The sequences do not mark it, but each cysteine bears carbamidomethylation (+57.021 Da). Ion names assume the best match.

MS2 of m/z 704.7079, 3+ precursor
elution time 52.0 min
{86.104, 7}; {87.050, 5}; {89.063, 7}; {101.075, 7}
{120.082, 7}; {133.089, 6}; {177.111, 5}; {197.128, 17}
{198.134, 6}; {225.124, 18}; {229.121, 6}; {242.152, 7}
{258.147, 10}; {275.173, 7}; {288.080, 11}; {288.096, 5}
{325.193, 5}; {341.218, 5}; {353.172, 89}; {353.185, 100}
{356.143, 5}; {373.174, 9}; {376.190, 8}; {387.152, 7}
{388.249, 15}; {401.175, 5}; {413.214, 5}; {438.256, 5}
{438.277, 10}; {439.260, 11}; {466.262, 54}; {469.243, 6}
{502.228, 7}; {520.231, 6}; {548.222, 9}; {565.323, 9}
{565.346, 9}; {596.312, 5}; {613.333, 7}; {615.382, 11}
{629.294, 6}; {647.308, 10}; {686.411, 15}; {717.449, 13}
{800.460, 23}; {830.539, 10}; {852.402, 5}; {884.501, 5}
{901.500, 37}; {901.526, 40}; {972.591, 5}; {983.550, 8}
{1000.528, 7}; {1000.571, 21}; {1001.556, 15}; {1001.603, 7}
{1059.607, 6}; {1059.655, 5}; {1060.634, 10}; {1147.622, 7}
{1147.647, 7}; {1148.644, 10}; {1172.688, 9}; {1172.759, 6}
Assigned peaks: y2 at 275.173, y3 at 388.249, y5 at 615.382, y6 at 686.411, y7 at 800.460, y8 at 901.500, y9 at 1000.571, y10 at 1147.647, b2 at 225.124, b3 at 353.185, b4 at 466.262, b8 at 852.402, y2-NH3 at 258.147, y8-NH3 at 884.501, y9-NH3 at 983.550, y10-H2O++ at 565.323, a2 at 197.128, a3 at 325.193, int. GDD at 288.080, int. QLV at 341.218, int. VGDD at 387.152, int. TNAN at 401.175, int. NANI at 413.214, imm(F) at 120.082
Candidate: (-17.03)-QIQLVGDDLFVTNANILQK
Est. probability: 50%
Also possible: (-17.03)-QIQLVGDDLFVTNANLLQK, 50%
Mass alone cannot separate the I and L versions.

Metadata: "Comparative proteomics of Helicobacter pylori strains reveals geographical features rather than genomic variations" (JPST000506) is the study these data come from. Sample conditions: organism: Helicobacter pylori. Proteins were digested with trypsin.